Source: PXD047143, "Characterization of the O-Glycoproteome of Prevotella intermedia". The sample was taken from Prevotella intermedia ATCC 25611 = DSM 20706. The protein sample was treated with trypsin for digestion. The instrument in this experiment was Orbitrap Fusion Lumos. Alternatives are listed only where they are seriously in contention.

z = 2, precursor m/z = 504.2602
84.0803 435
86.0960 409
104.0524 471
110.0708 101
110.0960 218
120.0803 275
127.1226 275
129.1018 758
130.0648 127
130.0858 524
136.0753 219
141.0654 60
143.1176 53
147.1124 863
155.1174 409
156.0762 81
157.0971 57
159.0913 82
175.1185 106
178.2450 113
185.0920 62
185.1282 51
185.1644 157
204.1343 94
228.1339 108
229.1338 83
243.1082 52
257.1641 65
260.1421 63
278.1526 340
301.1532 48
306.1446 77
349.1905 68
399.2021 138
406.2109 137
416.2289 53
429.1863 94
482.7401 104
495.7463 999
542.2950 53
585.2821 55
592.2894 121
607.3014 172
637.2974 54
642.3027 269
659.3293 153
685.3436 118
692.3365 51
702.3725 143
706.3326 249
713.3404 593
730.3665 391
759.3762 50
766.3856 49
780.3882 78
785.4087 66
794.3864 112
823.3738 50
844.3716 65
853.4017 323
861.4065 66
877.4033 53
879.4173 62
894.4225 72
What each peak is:
ion	m/z
y1 +K	147.1124
y2 +M	278.1526
y3 +A	349.1905
y4 +G	406.2109
y5 +W	592.2894
y6 +N	706.3326
y7 +F	853.4017
b1 +[Delta:H(2)C(2)]-K	155.1174
b3 +FN	416.2289
b5 +WG	659.3293
b6 +A	730.3665
b7 +M	861.4065
y1-H2O	129.1018
y1-NH3	130.0858
y2-H2O	260.1421
b3-NH3	399.2021
b4-NH3	585.2821
b5-NH3	642.3027
b6-NH3	713.3404
b7-NH3	844.3716
a1	127.1226
a6	702.3725
precursor-NH3^2	495.7463
NWGA internal	429.1863
immonium K-NH3	84.0803
immonium M	104.0524
immonium F	120.0803
immonium W	159.0913
Suggested sequence: [Delta:H(2)C(2)]-KFNWGAMK
Match confidence: strong, 90%
Could also be: -
Monoisotopic mass: 1006.5059 Da; Error: -0.0 ppm; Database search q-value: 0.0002; Neutral mass: 1006.506 Da